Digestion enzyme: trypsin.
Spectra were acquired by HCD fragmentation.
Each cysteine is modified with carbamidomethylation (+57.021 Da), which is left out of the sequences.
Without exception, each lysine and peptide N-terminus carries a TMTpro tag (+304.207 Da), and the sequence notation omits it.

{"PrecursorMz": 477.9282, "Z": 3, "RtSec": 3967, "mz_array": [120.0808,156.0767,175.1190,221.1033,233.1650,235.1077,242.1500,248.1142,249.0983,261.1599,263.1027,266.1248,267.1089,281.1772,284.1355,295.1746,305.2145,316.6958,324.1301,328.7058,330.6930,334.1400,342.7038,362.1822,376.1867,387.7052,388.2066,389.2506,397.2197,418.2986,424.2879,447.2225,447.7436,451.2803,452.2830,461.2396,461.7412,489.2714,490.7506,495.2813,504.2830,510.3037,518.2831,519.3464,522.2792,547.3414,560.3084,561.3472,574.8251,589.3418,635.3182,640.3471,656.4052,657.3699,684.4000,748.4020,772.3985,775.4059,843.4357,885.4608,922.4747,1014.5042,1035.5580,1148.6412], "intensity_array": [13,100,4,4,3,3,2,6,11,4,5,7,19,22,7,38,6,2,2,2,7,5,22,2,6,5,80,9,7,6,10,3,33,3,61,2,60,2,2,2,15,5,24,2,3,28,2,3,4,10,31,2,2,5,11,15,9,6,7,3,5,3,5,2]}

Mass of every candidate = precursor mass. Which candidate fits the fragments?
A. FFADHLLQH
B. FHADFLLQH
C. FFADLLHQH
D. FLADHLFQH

Answer: B

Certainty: secure
Fragment assignments: 120.0808 -> immonium F, 156.0767 -> y(1), 233.1650 -> int. FL-CO, 235.1077 -> int. DF-CO, 242.1500 -> int. LQ, 261.1599 -> int. FL, 263.1027 -> int. DF, 266.1248 -> y(2)-H2O, 267.1089 -> y(2)-NH3, 284.1355 -> y(2), 295.1746 -> b(2)^2, 305.2145 -> tag ion, 324.1301 -> int. HAD, 330.6930 -> b(3)^2, 334.1400 -> int. ADF, 376.1867 -> int. DFL, 388.2066 -> b(4)^2, 397.2197 -> y(3), 424.2879 -> a(1), 447.2225 -> int. ADFL, 452.2830 -> b(1), 461.7412 -> b(5)^2, 489.2714 -> int. DFLL, 490.7506 -> y(8)^2, 510.3037 -> y(4), 518.2831 -> b(6)^2, 561.3472 -> a(2), 574.8251 -> b(7)^2, 589.3418 -> b(2), 640.3471 -> y(5)-NH3, 657.3699 -> y(5), 772.3985 -> y(6), 775.4059 -> b(4), 843.4357 -> y(7), 922.4747 -> b(5), 1035.5580 -> b(6), 1148.6412 -> b(7)